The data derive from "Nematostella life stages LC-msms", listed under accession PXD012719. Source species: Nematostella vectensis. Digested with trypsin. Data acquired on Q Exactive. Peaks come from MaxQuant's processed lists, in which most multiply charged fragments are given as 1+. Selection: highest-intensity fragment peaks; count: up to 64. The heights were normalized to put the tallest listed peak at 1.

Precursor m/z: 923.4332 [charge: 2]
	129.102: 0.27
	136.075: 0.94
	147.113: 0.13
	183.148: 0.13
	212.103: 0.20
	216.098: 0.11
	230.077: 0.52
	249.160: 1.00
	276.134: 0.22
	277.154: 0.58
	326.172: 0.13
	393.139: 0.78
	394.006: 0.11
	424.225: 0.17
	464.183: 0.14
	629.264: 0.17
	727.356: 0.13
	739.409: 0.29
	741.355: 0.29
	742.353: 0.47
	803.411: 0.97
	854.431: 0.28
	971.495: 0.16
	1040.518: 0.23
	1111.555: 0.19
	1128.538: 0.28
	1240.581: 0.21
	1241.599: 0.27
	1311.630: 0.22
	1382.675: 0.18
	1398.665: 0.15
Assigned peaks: 147.11 is y1+, 741.36 is y6+, 854.43 is y7+, 1040.52 is y8+, 1111.56 is y9+, 1240.58 is y10+, 1311.63 is y11+, 1382.68 is y12+, 727.36 is y13++, 230.08 is b2+, 393.14 is b3+, 464.18 is b4+, 129.10 is y1-H2O+, 136.08 is immonium Y
ID: NDYAAAEAWLHEQAEK, fairly high
Modified residues: none
Molecular formula: C81H116N22O28
Monoisotopic mass: 1844.8329 Da
Error: +10.2 ppm
Backbone bonds with an ion: 10 of 15
Protein: Elongation factor Ts, mitochondrial (v1g215604, A7SPW6)
Position in protein: 29-44